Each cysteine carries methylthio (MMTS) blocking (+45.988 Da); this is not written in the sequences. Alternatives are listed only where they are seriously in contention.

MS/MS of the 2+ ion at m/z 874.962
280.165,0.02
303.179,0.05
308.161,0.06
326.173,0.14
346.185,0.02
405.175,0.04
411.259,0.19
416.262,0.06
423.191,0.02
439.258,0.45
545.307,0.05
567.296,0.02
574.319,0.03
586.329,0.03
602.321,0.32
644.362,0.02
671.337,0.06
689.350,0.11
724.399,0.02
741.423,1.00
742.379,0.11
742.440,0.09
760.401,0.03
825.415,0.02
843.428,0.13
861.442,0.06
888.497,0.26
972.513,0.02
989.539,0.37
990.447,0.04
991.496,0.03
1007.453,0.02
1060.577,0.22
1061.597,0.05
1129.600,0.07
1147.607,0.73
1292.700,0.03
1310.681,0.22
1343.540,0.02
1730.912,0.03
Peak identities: 303.179 [y2], 416.262 [y3], 545.307 [y4], 644.362 [y5], 741.423 [y6], 888.497 [y7], 989.539 [y8], 1060.577 [y9], 1147.607 [y10], 574.319 [y10^2], 1310.681 [y11], 326.173 [b3], 439.258 [b4], 602.321 [b5], 689.350 [b6], 760.401 [b7], 861.442 [b8], 724.399 [y6-NH3], 972.513 [y8-NH3], 1129.600 [y10-H2O], 1292.700 [y11-H2O], 308.161 [b3-H2O], 671.337 [b6-H2O], 742.379 [b7-H2O], 843.428 [b8-H2O], 991.496 [b9-NH3], 411.259 [a4], 423.191 [internal YSAT], 1061.597 [y9 13C]
Suggested sequence: [Gln->pyro-Glu]-QTLLYSATFPVEIQR
Conf.: 99%
Chemical formula: C81H125N19O24; Intensity explained: 94%; Cleavages seen: 11 of 14; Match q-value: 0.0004; Species: Trypanosoma brucei

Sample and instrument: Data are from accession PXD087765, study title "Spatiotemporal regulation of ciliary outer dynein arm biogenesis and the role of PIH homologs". Organism of origin: Trypanosoma brucei. The sample: genotype: PIH1D1 RNAi knockdown. Protease used: trypsin. Spectra from TripleTOF 5600.